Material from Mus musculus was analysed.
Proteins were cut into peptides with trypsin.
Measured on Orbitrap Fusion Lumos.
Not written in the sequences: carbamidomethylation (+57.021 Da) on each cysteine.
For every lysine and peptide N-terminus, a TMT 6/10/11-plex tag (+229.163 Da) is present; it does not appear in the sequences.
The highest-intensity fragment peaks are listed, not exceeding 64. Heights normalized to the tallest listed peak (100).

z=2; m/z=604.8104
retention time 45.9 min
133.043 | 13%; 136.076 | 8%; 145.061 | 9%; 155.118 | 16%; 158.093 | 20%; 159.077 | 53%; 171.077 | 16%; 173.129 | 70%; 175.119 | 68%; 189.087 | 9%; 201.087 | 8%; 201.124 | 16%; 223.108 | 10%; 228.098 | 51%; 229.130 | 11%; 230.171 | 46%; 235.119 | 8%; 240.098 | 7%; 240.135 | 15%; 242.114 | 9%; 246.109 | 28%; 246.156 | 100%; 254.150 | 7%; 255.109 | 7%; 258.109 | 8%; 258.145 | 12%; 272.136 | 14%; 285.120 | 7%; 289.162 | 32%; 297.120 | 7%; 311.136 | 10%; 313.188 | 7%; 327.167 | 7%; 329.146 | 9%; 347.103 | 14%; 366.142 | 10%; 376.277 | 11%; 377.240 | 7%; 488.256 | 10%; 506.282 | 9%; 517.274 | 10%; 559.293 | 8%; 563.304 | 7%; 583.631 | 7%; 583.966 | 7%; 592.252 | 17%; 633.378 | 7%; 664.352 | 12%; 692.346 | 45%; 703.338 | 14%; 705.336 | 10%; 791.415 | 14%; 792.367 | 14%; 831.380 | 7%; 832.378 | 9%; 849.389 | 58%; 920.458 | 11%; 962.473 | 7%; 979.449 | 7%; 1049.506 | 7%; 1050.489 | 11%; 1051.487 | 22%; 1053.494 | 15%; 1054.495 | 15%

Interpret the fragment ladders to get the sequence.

Neutral precursor mass: 1207.606 Da, from m/z 604.8104 at charge 2+.

Reading the y ions from the C-terminus, with water plus a proton (19.018) as the start:
y1 175.119: +156.101 = R
y2 289.162: +114.043 = N
y4 517.274: +228.112 = possibly D + L/I, or E + V, or M + P (order not shown)
y ion 703.338: +186.064 = possibly W, or A + D, or E + G (order not shown)
y ion 832.378: +129.040 = E
MH+ exceeds the last y ion by 376.24, corresponding to F with the terminal +229.16

Beginning at a proton (1.007), read the b ions from the N-terminus:
b1 377.240: +376.233 = F with the terminal +229.16
b2 506.282: +129.042 = E
b3 563.304: +57.022 = G
b4 692.346: +129.042 = E
b5 791.415: +99.069 = V
b6 920.458: +129.043 = E
From the last b ion up to MH+ less water: 270.14 = possibly N + R (order not shown)

The peptide in the match is FEGEVENR, at 1207.604 Da by calculation.

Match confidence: near certain, 99%
Peak identities:
- y1, 175.119
- y2, 289.162
- y4, 517.274
- y6, 703.338
- y7, 832.378
- b1, 377.240
- b2, 506.282
- b3, 563.304
- b4, 692.346
- b5, 791.415
- b6, 920.458
- y1-NH3, 158.093
- y2-NH3, 272.136
- a4, 664.352
- cleaved tag, 230.171